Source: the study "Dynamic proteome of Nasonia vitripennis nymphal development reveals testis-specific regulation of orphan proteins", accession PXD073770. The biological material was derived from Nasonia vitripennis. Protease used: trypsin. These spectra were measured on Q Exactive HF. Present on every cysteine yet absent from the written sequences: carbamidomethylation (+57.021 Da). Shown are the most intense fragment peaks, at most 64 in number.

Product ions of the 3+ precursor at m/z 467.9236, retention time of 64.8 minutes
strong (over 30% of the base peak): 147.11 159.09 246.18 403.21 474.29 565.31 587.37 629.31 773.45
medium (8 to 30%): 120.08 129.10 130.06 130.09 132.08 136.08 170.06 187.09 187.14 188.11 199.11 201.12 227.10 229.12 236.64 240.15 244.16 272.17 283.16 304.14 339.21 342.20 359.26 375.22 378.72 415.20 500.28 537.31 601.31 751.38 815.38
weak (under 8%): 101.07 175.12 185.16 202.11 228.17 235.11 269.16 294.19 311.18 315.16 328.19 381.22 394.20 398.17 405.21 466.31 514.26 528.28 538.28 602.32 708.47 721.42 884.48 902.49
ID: M[Oxidation]RVPEWIDIVK
Confidence in the match: 0.99
Mods: oxidation on M1 | Molecular formula: C64H104N16O17S | Bond coverage: 9 of 10 | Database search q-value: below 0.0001 | Protein: 40S ribosomal protein S19a (100113728, A0A7M7G3M2) | Residues: 28-38 | Observed mass: 1400.749 Da
Assigned peaks: y1-H2O = 129.10 | y1-NH3 = 130.09 | y1 = 147.11 | imm W = 159.09 | int(PE-CO) = 199.11 | int(ID-CO) = 201.12 | b3++ = 202.11 | int(PE) = 227.10 | y2-H2O = 228.17 | int(ID) = 229.12 | b2-CH4SO = 240.15 | y2 = 246.18 | y5++ = 294.19 | b2 = 304.14 | b5++ = 315.16 | int(DIV) = 328.19 | b3-CH4SO = 339.21 | int(IDI) = 342.20 | y3 = 359.26 | a3 = 375.22 | y6-NH3++ = 378.72 | b3 = 403.21 | int(WID) = 415.20 | y4 = 474.29 | y8++ = 500.28 | int(WIDI) = 528.28 | b5-CH4SO = 565.31 | y5 = 587.37 | a5 = 601.31 | b5 = 629.31 | b6-CH4SO = 751.38 | y6 = 773.45 | b6 = 815.38 | y7-H2O = 884.48 | y7 = 902.49